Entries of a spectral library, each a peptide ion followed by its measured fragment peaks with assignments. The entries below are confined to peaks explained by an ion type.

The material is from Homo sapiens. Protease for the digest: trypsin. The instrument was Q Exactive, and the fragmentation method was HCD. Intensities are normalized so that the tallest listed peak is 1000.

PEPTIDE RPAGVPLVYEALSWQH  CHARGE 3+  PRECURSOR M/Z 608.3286
110.072/150 "H immonium"; 136.076/1000 "Y immonium"; 156.077/462 "y1"; 157.134/48 "int(AL-CO)"; 159.092/129 "W immonium"; 173.129/28 "int(LS-CO)"; 183.150/67 "int(PL-CO)"; 185.129/31 "int(AL)"
201.088/28 "int(EA)"; 201.124/33 "int(LS)"; 211.145/76 "int(PL)"; 235.145/66 "int(VY-CO)"; 246.124/45 "int(SW-CO)"; 254.150/29 "int(GVP)"; 263.140/93 "int(VY)"; 265.119/173 "int(YE-CO)"
267.109/245 "y2-NH3"; 274.120/85 "int(SW)"; 284.136/144 "y2"; 289.675/250 "b6++"; 293.114/292 "int(YE)"; 310.213/34 "int(VPL)"; 315.146/73 "int(WQ)"; 346.217/60 "b7++"
364.151/125 "int(YEA)"; 395.752/144 "b8++"; 402.177/62 "int(SWQ)"; 453.188/33 "y3-NH3"; 453.295/82 "a5"; 470.215/170 "y3"; 477.286/99 "b9++"; 481.290/409 "b5"
541.806/89 "b10++"; 557.248/379 "y4"; 663.433/240 "a7"; 670.333/185 "y5"; 691.428/806 "b7"; 741.370/273 "y6"; 762.501/340 "a8"; 790.496/838 "b8"
852.402/55 "y7-H2O"; 870.415/106 "y7"; 925.566/55 "a9"; 953.561/118 "b9"; 1033.479/106 "y8"; 1082.601/58 "b10"; 1153.642/74 "b11"
Estimated confidence: very high, 99%

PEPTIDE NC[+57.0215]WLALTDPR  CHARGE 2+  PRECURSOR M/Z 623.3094
133.044/17 "C(cam) immonium"; 158.093/18 "y1-NH3"; 159.092/160 "W immonium"; 175.120/70 "y1"; 197.129/18 "int(LT-H2O)"; 215.140/78 "int(LT)"; 247.087/46 "a2"; 254.161/15 "y2-H2O"
255.146/37 "y2-NH3"; 258.055/31 "b2-NH3"; 272.173/1000 "y2"; 275.082/226 "b2"; 319.122/17 "int(C[+57.0215]W-CO)"; 347.117/20 "int(C[+57.0215]W)"; 371.208/12 "int(WLA)"; 433.169/11 "a3"
444.137/29 "b3-NH3"; 460.205/15 "int(C[+57.0215]WL)"; 461.161/146 "b3"; 557.222/11 "b4-NH3"; 574.246/24 "b4"; 601.333/59 "y5"; 645.284/14 "b5"; 672.370/166 "y6"
785.455/151 "y7"; 971.534/136 "y8"
Estimated confidence: very high, 99%